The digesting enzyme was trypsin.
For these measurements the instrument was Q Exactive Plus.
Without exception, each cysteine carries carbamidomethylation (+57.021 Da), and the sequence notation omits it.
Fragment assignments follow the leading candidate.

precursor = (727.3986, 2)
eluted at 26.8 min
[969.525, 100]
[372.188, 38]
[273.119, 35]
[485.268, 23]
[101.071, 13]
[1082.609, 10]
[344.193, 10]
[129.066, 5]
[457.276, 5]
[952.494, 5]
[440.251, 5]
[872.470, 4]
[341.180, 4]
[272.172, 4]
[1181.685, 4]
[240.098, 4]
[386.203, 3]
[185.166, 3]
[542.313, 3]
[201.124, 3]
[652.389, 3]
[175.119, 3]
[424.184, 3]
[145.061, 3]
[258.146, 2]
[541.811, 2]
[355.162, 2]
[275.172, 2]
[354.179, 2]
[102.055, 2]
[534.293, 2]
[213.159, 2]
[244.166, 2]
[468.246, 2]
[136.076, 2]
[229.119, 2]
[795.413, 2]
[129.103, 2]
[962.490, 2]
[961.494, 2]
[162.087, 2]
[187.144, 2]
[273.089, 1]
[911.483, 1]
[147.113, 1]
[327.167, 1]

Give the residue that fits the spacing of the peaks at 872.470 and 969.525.
It works out to 97.055, which fits proline (P) (residue mass 97.053).

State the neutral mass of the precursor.
The value is 1452.783 Da, the product of (m/z − 1.00728) and 2.

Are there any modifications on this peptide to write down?
No.

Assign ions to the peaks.
mz,ion
175.119,y1
652.389,y6
872.470,y8
969.525,y9
1082.609,y10
541.811,y10^2
1181.685,y11
145.061,b2
273.119,b3
372.188,b4
485.268,b5
952.494,y9-NH3
354.179,b4-H2O
355.162,b4-NH3
468.246,b5-NH3
344.193,a4
457.276,a5
185.166,int VI-CO
213.159,int VI
101.071,Q immonium
136.076,Y immonium
542.313,y10^2 M+1

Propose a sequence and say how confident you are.
SGQVIPGYGHAVLR
Confidence: 99%
Alternatives: none in contention

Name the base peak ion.
It is y9 at m/z 969.525: the last 9 residues (PGYGHAVLR), charge 1+.

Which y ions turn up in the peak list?
y1, y6, y8, y9, y10 and y11.

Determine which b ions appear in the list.
b2, b3, b4 and b5.